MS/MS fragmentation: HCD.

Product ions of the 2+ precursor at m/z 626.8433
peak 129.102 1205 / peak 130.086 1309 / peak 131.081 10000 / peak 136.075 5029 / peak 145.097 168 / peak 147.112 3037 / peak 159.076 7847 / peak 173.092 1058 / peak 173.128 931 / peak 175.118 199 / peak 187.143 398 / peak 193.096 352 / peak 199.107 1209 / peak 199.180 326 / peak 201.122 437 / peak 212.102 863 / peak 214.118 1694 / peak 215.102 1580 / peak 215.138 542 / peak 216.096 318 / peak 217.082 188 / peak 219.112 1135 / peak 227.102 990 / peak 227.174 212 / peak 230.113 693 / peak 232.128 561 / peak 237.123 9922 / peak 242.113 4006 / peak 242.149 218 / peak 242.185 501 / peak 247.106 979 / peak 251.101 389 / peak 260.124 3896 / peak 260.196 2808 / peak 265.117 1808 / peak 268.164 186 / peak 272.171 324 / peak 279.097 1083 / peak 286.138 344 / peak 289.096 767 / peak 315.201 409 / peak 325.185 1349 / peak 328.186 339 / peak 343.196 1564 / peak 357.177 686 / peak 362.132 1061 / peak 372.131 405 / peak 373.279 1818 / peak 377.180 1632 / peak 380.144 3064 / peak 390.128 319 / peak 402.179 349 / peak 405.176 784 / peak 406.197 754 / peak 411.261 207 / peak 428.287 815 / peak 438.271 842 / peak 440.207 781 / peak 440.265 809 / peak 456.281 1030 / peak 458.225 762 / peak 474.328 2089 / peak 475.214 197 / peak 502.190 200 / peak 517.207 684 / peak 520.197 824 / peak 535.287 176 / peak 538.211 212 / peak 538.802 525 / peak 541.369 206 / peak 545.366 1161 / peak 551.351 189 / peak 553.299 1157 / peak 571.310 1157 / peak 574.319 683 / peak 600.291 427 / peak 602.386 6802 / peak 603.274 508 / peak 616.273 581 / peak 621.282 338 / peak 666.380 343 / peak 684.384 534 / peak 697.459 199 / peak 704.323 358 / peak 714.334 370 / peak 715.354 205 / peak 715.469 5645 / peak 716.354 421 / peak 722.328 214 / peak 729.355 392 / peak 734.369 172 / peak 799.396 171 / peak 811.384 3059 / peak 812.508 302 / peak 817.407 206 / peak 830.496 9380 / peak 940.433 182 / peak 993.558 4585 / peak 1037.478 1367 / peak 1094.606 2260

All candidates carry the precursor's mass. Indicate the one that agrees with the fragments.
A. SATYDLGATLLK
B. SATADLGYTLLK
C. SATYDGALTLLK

Candidate A, SATYDLGATLLK. Count of matched b and y ions: 13 for A, 8 for B and 11 for C.

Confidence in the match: very strong, 99%
Peak labels: 147.112 = y1+, 260.196 = y2+, 373.279 = y3+, 474.328 = y4+, 545.366 = y5+, 602.386 = y6+, 715.469 = y7+, 830.496 = y8+, 993.558 = y9+, 1094.606 = y10+, 159.076 = b2+, 260.124 = b3+, 538.211 = b5+, 129.102 = y1-H2O+, 130.086 = y1-NH3+, 242.185 = y2-H2O+, 697.459 = y7-H2O+, 538.802 = y10-H2O++, 574.319 = y11-H2O++, 242.113 = b3-H2O+, 405.176 = b4-H2O+, 520.197 = b5-H2O+, 131.081 = a2+, 232.128 = a3+, 145.097 = AT-CO internal, 173.092 = AT internal, 187.143 = TL-CO internal, 199.180 = LL-CO internal, 212.102 = GAT-H2O internal, 215.138 = TL internal, 227.174 = LL internal, 230.113 = GAT internal, 237.123 = TY-CO internal, 242.149 = LGA internal, 247.106 = TY-H2O internal, 251.101 = YD-CO internal, 265.117 = TY internal, 279.097 = YD internal, 286.138 = DLG internal, 343.196 = LGAT internal, 357.177 = DLGA internal, 362.132 = TYD-H2O internal, 380.144 = TYD internal, 136.075 = immonium Y